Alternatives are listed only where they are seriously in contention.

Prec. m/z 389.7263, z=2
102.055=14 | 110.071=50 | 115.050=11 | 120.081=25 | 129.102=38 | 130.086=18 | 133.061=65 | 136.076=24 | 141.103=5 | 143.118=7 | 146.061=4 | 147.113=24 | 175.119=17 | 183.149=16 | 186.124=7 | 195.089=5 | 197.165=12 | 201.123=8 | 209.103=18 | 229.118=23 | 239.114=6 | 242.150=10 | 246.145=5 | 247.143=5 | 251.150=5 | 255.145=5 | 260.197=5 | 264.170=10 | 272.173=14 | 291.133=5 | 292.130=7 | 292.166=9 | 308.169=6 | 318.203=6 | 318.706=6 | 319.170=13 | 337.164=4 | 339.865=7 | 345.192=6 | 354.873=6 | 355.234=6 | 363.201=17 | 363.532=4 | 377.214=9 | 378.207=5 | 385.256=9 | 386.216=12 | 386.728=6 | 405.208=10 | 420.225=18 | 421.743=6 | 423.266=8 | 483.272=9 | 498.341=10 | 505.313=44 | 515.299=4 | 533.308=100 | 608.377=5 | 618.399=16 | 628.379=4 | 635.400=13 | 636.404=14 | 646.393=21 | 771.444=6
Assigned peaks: 115.050 -> y1-H2O, 120.081 -> imm F, 133.061 -> y1, 229.118 -> y2-NH3, 246.145 -> y2, 345.192 -> b3-H2O, 363.201 -> b3, 505.313 -> a5, 515.299 -> b5-H2O, 533.308 -> b5, 618.399 -> a6, 628.379 -> b6-H2O, 646.393 -> b6
ID: FKSLGLN [low, 60%]
Measured neutral mass: 777.438 Da

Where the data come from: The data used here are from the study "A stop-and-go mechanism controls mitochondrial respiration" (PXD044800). Taxonomy: Saccharomyces cerevisiae. Sample details: material: mitochondria. The peptides come from proteins digested with trypsin. Spectra from Orbitrap Exploris 480.